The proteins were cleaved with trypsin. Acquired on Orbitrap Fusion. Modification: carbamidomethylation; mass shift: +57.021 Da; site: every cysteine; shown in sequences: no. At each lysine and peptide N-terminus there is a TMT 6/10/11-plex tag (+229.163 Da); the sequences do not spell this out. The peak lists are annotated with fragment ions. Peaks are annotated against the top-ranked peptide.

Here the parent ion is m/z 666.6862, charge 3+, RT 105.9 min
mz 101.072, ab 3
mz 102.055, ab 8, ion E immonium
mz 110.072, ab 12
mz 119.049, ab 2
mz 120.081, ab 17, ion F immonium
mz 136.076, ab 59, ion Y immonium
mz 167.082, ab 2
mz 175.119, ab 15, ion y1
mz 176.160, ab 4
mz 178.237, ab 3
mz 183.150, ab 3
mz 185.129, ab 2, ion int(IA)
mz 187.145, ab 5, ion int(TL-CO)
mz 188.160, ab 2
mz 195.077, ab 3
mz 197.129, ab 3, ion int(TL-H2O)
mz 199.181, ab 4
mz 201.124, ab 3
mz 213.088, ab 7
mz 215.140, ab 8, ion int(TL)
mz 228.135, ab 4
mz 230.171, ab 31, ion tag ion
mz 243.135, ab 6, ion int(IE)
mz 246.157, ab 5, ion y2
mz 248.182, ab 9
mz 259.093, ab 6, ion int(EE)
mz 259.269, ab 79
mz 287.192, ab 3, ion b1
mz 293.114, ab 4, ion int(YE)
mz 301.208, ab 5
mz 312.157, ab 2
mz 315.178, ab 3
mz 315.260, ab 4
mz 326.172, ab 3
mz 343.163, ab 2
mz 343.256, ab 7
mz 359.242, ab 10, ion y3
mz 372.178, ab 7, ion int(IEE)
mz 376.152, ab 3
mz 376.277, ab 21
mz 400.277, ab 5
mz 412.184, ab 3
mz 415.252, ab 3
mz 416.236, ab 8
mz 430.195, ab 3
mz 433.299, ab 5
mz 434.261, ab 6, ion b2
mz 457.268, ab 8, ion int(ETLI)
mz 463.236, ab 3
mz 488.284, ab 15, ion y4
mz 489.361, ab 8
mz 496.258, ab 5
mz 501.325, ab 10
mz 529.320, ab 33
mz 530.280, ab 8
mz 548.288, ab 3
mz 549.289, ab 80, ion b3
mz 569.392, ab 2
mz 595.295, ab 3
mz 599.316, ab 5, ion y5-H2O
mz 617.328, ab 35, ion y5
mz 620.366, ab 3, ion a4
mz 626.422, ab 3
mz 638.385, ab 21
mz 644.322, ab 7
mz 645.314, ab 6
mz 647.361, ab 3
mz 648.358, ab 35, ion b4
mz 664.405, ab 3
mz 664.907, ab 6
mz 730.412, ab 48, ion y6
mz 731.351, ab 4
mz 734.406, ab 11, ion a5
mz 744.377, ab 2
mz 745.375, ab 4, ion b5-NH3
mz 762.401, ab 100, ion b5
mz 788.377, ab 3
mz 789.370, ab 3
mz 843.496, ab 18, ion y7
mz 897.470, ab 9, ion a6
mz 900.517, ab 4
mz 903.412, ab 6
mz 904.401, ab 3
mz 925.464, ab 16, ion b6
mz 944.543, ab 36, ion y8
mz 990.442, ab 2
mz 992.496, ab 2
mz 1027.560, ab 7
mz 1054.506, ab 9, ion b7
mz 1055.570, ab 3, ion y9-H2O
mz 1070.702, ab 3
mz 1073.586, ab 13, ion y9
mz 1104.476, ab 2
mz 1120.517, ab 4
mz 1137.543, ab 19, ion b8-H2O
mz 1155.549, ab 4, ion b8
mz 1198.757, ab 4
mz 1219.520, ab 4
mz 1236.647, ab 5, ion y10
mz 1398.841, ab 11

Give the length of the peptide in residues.
15 amino acid residues.

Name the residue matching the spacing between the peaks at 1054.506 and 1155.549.
The residue matching the gap of 101.043 is threonine (T), residue mass 101.048.

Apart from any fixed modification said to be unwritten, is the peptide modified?
None.

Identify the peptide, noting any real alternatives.
GFDVNYETLIEEIAR
Match confidence: confident, 99%
Other possibilities: none close

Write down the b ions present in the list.
b1, b2, b3, b4, b5, b6, b7 and b8.

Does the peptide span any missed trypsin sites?
No, none.